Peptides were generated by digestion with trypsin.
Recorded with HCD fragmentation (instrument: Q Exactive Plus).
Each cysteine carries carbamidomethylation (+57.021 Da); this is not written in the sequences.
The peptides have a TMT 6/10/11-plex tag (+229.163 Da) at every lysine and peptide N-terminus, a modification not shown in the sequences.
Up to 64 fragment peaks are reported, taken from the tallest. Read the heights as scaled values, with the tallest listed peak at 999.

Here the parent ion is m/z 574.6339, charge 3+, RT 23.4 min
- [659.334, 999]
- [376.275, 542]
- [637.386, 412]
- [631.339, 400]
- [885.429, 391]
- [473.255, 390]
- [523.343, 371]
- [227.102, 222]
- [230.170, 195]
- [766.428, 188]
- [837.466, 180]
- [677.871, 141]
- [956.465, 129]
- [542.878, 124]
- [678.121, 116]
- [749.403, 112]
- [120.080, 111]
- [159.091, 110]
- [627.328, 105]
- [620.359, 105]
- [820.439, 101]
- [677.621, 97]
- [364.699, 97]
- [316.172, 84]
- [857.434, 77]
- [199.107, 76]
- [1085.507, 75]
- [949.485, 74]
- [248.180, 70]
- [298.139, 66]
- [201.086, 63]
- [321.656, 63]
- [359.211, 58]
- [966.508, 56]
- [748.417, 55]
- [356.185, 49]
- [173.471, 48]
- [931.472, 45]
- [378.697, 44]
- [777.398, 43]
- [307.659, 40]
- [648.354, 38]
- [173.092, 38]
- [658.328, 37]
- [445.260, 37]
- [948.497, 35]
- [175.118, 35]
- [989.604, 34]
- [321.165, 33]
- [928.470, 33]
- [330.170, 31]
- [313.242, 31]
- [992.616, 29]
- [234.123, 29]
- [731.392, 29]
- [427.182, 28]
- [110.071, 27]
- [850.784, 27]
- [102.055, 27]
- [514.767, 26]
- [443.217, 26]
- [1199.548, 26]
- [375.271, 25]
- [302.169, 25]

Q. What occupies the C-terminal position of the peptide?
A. K, that is, lysine.

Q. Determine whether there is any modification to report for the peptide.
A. No modification to report.

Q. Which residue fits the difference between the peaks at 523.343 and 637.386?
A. For a gap of 114.043, the match is asparagine (N), with residue mass 114.043.

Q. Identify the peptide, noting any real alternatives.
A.
* ENWPEAENFK - 0.99

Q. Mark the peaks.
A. 659.334 (b3), 376.275 (y1), 637.386 (y3), 631.339 (a3), 885.429 (b5), 473.255 (b2), 523.343 (y2), 227.102 (int PE), 230.170 (whole tag), 766.428 (y4), 837.466 (y5), 956.465 (b6), 749.403 (y4-NH3), 120.080 (imm. F), 159.091 (imm. W), 620.359 (y3-NH3), 820.439 (y5-NH3), 857.434 (a5), 199.107 (int PE-CO), 1085.507 (b7), 949.485 (y6-NH3), 298.139 (int PEA), 201.086 (int EA), 359.211 (b1), 966.508 (y6), 748.417 (y4-H2O), 173.092 (int EA-CO), 445.260 (a2), 948.497 (y6-H2O), 928.470 (a6), 427.182 (int PEAE), 102.055 (imm. E), 1199.548 (b8)

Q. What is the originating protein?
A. cyclin-dependent kinase (CTHT_0036610, G0S7K2, Chaetomium thermophilum), residues 318 to 327.

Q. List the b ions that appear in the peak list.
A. b1, b2, b3, b5, b6, b7 and b8.

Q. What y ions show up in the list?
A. y1, y2, y3, y4, y5 and y6.

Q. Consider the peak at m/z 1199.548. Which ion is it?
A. m/z 1199.548 represents b8, namely the first 8 residues (ENWPEAEN), charge 1+.